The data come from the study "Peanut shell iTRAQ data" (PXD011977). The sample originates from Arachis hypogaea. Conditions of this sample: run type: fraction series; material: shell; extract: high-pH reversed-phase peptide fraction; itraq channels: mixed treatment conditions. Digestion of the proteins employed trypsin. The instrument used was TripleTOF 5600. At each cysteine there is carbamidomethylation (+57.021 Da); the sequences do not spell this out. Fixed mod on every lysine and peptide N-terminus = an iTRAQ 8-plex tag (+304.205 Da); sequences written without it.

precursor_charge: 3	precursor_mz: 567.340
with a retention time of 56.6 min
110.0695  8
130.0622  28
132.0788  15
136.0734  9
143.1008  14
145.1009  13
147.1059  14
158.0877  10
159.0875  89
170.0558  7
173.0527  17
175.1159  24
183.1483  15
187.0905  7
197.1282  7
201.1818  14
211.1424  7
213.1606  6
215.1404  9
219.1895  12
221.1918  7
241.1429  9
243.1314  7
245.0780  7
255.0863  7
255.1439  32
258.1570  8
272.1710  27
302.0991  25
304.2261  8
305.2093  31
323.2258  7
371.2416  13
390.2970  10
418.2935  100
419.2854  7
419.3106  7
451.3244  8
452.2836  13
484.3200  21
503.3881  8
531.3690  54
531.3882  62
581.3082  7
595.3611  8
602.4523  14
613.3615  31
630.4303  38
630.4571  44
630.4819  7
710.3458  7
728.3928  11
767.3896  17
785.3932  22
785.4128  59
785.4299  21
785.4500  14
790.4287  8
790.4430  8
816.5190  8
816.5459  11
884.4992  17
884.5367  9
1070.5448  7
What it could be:
* ILVWVGDEIVPR | confident
Chemical formula: C73[13C]7H130N19[15N]O20 | Theoretical neutral mass: 1698.9975 Da | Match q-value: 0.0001
Peak annotations:
110.0695  8 [?]
130.0622  28 [?]
132.0788  15 [?]
136.0734  9 [?]
143.1008  14 [?]
145.1009  13 [?]
147.1059  14 [?]
158.0877  10 [?]
159.0875  89 [?]
170.0558  7 [?]
173.0527  17 [?]
175.1159  24 [y1]
183.1483  15 [?]
187.0905  7 [?]
197.1282  7 [int(VP)]
201.1818  14 [?]
211.1424  7 [?]
213.1606  6 [int(LV)]
215.1404  9 [int(EI-CO)]
219.1895  12 [?]
221.1918  7 [?]
241.1429  9 [?]
243.1314  7 [int(EI)]
245.0780  7 [int(DE)]
255.0863  7 [?]
255.1439  32 [y2-NH3]
258.1570  8 [?]
272.1710  27 [y2]
302.0991  25 [int(GDE)]
304.2261  8 [?]
305.2093  31 [intact tag]
323.2258  7 [?]
371.2416  13 [y3]
390.2970  10 [a1]
418.2935  100 [b1]
419.2854  7 [?]
419.3106  7 [?]
451.3244  8 [?]
452.2836  13 [?]
484.3200  21 [y4]
503.3881  8 [a2]
531.3690  54 [?]
531.3882  62 [b2]
581.3082  7 [?]
595.3611  8 [y5-H2O]
602.4523  14 [a3]
613.3615  31 [y5]
630.4303  38 [?]
630.4571  44 [b3]
630.4819  7 [?]
710.3458  7 [?]
728.3928  11 [y6]
767.3896  17 [y7-H2O]
785.3932  22 [?]
785.4128  59 [y7]
785.4299  21 [?]
785.4500  14 [?]
790.4287  8 [?]
790.4430  8 [?]
816.5190  8 [b4]
816.5459  11 [?]
884.4992  17 [y8]
884.5367  9 [?]
1070.5448  7 [y9]